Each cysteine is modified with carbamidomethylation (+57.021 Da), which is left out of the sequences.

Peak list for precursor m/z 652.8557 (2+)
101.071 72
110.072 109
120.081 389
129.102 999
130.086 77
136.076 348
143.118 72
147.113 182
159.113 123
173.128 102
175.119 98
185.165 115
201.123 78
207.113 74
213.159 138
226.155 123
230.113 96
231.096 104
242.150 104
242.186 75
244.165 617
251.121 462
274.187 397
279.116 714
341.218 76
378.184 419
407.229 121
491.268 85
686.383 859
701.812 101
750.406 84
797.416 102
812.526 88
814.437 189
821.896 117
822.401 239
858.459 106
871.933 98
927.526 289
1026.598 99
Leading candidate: MFVLQPVTDVR
Chance of being right: 0.99
Elemental formula: C59H97N15O16S
Calculated mass: 1303.6958 Da
Mass error: +0.8 ppm
Share of listed intensity explained: 55%
Cleavages seen: 6 of 10
From protein: Prefoldin subunit 1 (NEMVEDRAFT_v1g88977, A7RPP3)
Measured neutral mass: 1303.697 Da
Stretches of unproven order: M1-F2, P6-D9
Peak identities:
686.383 → y6
279.116 → b2
251.121 → a2
378.184 → b3
274.187 → y2
120.081 → imm F
927.526 → y8
814.437 → y7
213.159 → int(VL)
185.165 → int(VL-CO)
242.150 → int(LQ)
797.416 → y7-NH3
173.128 → int(VT-CO)
1026.598 → y9
175.119 → y1
491.268 → b4
201.123 → int(VT)
341.218 → int(VLQ)
101.071 → imm Q

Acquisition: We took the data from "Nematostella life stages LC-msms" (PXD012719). Sample origin: Nematostella vectensis. Digestion protease: trypsin. Tandem mass spectra were obtained on Q Exactive by means of HCD fragmentation.